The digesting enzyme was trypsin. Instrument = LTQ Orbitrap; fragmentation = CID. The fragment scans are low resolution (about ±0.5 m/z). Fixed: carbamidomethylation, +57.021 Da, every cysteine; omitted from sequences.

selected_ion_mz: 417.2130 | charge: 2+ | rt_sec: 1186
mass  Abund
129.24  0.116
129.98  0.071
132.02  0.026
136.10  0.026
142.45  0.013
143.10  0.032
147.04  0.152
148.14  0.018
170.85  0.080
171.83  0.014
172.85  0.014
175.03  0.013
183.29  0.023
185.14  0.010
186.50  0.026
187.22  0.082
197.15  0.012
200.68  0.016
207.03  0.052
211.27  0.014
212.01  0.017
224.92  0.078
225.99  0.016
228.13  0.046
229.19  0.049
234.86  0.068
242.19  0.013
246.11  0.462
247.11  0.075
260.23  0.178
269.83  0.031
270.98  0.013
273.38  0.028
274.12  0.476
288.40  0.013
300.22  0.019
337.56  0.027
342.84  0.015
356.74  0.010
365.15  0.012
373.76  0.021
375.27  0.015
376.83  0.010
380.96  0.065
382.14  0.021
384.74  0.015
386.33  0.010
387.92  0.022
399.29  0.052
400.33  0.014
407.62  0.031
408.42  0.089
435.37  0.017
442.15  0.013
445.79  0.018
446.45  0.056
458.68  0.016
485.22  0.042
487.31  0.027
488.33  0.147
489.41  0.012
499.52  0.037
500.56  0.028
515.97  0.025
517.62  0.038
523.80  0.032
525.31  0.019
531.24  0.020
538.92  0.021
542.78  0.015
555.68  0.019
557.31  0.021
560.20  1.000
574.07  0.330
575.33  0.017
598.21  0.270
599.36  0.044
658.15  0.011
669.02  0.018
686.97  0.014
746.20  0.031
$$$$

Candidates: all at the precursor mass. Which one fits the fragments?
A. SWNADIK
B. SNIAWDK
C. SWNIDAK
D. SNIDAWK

A, sequence SWNADIK. For the b and y ions, the match counts are 11 for A, 6 for B, 8 for C and 5 for D.

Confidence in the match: 99%
Fragment annotation:
- y_1-NH3, 129.98
- y_1, 147.04
- a_2, 246.11
- y_2, 260.23
- b_2, 274.12
- precursor-H2O(2+), 408.42
- b_5-NH3, 557.31
- y_5, 560.20
- b_5, 574.07